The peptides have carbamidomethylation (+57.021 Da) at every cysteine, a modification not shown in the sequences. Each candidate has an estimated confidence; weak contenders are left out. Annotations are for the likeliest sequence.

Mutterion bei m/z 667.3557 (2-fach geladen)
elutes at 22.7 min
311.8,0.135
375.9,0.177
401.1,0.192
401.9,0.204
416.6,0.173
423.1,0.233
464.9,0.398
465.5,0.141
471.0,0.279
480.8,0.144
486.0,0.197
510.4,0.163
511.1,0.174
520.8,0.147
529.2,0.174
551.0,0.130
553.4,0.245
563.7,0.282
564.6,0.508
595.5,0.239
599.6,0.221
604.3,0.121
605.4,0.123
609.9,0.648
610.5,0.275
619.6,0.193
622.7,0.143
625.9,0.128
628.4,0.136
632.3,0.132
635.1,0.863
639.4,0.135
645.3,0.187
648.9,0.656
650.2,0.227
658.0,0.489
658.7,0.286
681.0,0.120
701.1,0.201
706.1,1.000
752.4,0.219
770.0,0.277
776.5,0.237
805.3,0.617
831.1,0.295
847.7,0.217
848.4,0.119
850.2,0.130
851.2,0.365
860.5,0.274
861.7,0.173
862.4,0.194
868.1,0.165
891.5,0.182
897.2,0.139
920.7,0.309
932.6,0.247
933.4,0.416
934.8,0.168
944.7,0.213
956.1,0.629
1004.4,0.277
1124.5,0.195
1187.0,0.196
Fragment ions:
464.9,y5+
635.1,y7+
706.1,y8+
805.3,y9+
933.4,y10+
1004.4,y11+
401.1,b4+
529.2,b5+
770.0,b8+
956.1,b10+
511.1,b5-H2O+
681.0,b7-H2O+
851.2,b9-H2O+
658.0,prec-H2O++
Candidates, best first:
1) ESIAQVAAVSSGSK, 0.99
PTMs: none
Matched intensity: 36%
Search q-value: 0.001
From protein: Chaperonin GroEL (groEL, A0A2T5I8C0)
Residues: 141-154

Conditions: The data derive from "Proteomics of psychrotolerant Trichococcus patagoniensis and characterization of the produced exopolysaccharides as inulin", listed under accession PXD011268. Sample source (organism): Trichococcus patagoniensis. Digestion: trypsin. Measured on LTQ Orbitrap (CID). MS2 resolution: low (0.5 m/z tolerance).